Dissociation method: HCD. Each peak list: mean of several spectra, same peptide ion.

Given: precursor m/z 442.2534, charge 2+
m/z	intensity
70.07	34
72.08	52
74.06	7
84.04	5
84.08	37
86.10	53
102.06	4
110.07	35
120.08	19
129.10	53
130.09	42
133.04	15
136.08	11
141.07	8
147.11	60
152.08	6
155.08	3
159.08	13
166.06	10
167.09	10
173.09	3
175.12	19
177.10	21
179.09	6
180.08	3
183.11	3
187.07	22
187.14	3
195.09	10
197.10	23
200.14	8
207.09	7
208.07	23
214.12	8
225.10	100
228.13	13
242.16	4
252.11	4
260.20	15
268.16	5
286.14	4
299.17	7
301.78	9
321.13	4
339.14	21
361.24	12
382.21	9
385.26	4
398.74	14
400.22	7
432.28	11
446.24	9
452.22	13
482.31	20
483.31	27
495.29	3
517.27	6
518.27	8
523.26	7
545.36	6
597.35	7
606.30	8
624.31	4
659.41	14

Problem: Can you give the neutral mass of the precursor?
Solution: M = (m/z − 1.00728) × 2 = 882.492 Da.

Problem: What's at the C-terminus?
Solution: Lysine (K)

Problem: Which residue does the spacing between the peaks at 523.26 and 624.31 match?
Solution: The two peaks differ by 101.05; this matches threonine (T), residue mass 101.05.

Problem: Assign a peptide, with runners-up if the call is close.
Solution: SHNIATLK - 99%

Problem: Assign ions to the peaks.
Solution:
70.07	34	unknown
72.08	52	unknown
74.06	7	imm(T)
84.04	5	unknown
84.08	37	imm(K-NH3)
86.10	53	imm(L/I)
102.06	4	unknown
110.07	35	imm(H)
120.08	19	unknown
129.10	53	y1-H2O
130.09	42	y1-NH3
133.04	15	unknown
136.08	11	unknown
141.07	8	unknown
147.11	60	y1
152.08	6	unknown
155.08	3	int. AT-H2O
159.08	13	unknown
166.06	10	unknown
167.09	10	unknown
173.09	3	int. AT
175.12	19	unknown
177.10	21	unknown
179.09	6	unknown
180.08	3	unknown
183.11	3	unknown
187.07	22	unknown
187.14	3	unknown
195.09	10	unknown
197.10	23	a2
200.14	8	int. NI-CO
207.09	7	b2-H2O
208.07	23	unknown
214.12	8	unknown
225.10	100	b2
228.13	13	int. NI
242.16	4	unknown
252.11	4	int. HN
260.20	15	y2
268.16	5	unknown
286.14	4	unknown
299.17	7	int. NIA
301.78	9	unknown
321.13	4	b3-H2O
339.14	21	b3
361.24	12	y3
382.21	9	unknown
385.26	4	unknown
398.74	14	y7^2
400.22	7	int. NIAT
432.28	11	y4
446.24	9	unknown
452.22	13	b4
482.31	20	unknown
483.31	27	unknown
495.29	3	unknown
517.27	6	unknown
518.27	8	unknown
523.26	7	b5
545.36	6	y5
597.35	7	unknown
606.30	8	b6-H2O
624.31	4	b6
659.41	14	y6

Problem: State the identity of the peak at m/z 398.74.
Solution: It is y7^2 at m/z 398.74: the last 7 residues (HNIATLK), charge 2+.

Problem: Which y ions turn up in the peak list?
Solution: y1, y2, y3, y4, y5, y6 and y7.

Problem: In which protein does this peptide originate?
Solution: Iron-sulfur cluster carrier protein (mrp, P0AF08), residues 88 to 95.